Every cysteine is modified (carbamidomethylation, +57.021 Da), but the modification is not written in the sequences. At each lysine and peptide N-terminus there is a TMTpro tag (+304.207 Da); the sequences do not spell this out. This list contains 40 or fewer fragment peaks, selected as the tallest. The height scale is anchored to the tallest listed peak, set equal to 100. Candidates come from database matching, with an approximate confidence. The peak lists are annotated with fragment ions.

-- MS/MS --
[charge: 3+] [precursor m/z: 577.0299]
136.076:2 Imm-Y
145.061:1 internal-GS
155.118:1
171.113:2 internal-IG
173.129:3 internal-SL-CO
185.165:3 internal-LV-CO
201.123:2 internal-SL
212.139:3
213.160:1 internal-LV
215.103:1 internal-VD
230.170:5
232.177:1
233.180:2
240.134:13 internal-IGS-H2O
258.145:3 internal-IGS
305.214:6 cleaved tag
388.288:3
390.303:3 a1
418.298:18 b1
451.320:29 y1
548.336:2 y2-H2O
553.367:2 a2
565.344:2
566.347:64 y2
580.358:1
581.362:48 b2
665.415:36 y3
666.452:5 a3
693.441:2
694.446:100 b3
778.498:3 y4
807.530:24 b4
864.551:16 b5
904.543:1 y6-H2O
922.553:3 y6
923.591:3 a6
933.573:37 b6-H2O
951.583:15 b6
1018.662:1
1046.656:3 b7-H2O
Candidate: IYIIGSLVDK
P(correct): 0.99
Other possibilities: none in contention
PTMs: only the fixed ones
Theoretical neutral mass: 1728.0683 Da
Precursor mass error: -0.2 ppm
Bond coverage: 9 of 9
Protein: tRNA methyltransferase 10 homolog C (TRMT10C, A0A9F2QWV9)
Protein's organism: Python bivittatus
Observed mass: 1728.068 Da
Order not shown by the fragments: none

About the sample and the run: The sample was sourced from Python bivittatus. Ventricle lysed in SDS buffer, reduced/alkylated, SP3 digestion with Lys-C/trypsin, TMTpro 16-plex labelling, high-pH reversed-phase fractionation into 12 fractions, nano C18 LC on Q Exactive HF-X, HCD MS2 data-dependent top-15. The proteins had been digested by trypsin. The instrument in this experiment was Q Exactive HF-X. The peak lists were processed by MaxQuant, which moves fragments of known charge to their 1+ m/z.